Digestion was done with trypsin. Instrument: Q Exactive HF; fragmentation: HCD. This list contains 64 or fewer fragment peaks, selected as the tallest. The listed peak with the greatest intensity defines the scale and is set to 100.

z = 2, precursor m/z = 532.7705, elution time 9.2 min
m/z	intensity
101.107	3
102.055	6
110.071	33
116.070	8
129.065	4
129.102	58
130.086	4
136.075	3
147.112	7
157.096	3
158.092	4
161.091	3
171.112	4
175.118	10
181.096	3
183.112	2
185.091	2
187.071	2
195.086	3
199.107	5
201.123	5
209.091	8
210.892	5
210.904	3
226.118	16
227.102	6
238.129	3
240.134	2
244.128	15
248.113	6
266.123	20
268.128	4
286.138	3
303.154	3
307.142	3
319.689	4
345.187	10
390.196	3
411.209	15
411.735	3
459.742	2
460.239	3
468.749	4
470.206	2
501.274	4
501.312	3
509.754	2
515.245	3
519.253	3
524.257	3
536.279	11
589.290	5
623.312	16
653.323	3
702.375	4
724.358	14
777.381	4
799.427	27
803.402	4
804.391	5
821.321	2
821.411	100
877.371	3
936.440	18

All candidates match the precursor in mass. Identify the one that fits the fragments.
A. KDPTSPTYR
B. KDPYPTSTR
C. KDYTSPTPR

Option A: KDPTSPTYR.

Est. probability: 99%
Peaks accounted for: [(821.411, "y7"), (936.440, "y8"), (226.118, "b2-18"), (623.312, "y5"), (411.209, "y7^2"), (244.128, "b2"), (724.358, "y6"), (536.279, "y4"), (175.118, "y1"), (227.102, "b2-17"), (199.107, "internal PT"), (804.391, "y7-17"), (268.128, "internal PTS-18"), (171.112, "internal PT-28"), (803.402, "y7-18"), (158.092, "y1-17"), (181.096, "internal PT-18"), (524.257, "precursor-17^2"), (136.075, "Imm-Y"), (101.107, "a1"), (157.096, "internal SP-28"), (519.253, "y4-17"), (286.138, "internal PTS"), (303.154, "y5-18^2"), (185.091, "internal SP")]